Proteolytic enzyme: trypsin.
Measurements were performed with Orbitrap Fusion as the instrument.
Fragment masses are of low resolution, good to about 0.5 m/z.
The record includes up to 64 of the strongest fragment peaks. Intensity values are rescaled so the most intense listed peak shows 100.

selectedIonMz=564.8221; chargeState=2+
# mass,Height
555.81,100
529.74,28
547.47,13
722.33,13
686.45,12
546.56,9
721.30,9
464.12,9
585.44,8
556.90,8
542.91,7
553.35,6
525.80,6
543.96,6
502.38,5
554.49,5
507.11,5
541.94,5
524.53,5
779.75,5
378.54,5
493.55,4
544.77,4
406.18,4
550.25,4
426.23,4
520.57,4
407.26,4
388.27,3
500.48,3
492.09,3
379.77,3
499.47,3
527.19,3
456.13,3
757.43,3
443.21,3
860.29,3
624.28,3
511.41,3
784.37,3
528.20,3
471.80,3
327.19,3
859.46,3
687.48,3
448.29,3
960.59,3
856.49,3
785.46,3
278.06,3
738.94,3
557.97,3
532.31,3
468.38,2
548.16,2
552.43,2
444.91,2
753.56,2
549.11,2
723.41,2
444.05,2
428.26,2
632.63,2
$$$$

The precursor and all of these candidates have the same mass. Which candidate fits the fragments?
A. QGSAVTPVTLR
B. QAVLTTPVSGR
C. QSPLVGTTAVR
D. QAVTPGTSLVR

A, that is, QGSAVTPVTLR.

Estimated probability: 99%
Peak identities:
327.19	b4-NH3
426.23	b5-NH3
443.21	b5
527.19	b6-NH3
555.81	precursor-H2O^2
585.44	y5
624.28	b7-NH3
686.45	y6
687.48	y6 iso1
722.33	b8-H2O
856.49	y8